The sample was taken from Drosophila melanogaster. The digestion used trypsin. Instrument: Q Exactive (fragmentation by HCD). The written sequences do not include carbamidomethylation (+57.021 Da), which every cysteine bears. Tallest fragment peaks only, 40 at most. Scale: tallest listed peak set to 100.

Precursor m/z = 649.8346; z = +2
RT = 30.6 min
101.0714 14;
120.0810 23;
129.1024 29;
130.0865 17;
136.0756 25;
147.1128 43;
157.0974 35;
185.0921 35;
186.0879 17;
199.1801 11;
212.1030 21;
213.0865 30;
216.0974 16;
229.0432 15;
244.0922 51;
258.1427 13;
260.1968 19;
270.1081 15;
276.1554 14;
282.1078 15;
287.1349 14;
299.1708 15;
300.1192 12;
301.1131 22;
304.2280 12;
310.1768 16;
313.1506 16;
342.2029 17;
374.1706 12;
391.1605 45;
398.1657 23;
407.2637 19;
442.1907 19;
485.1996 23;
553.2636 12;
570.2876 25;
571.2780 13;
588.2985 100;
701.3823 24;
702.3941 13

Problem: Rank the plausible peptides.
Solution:
  SPDGQIIPNTEK (0.99)

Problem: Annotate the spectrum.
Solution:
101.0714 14 Imm-Q;
120.0810 23 unassigned;
129.1024 29 y1-H2O;
130.0865 17 y1-NH3;
136.0756 25 unassigned;
147.1128 43 y1;
157.0974 35 a2;
185.0921 35 b2;
186.0879 17 int(GQ);
199.1801 11 unassigned;
212.1030 21 int(PN);
213.0865 30 int(PD);
216.0974 16 int(NT);
229.0432 15 unassigned;
244.0922 51 unassigned;
258.1427 13 y2-H2O;
260.1968 19 unassigned;
270.1081 15 int(PDG);
276.1554 14 y2;
282.1078 15 b3-H2O;
287.1349 14 unassigned;
299.1708 15 int(GQI);
300.1192 12 b3;
301.1131 22 int(DGQ);
304.2280 12 unassigned;
310.1768 16 unassigned;
313.1506 16 int(PNT);
342.2029 17 unassigned;
374.1706 12 unassigned;
391.1605 45 unassigned;
398.1657 23 int(PDGQ);
407.2637 19 unassigned;
442.1907 19 int(PNTE);
485.1996 23 b5;
553.2636 12 unassigned;
570.2876 25 y5-H2O;
571.2780 13 y5-NH3;
588.2985 100 y5;
701.3823 24 y6;
702.3941 13 unassigned

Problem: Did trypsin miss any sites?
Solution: Count: 0.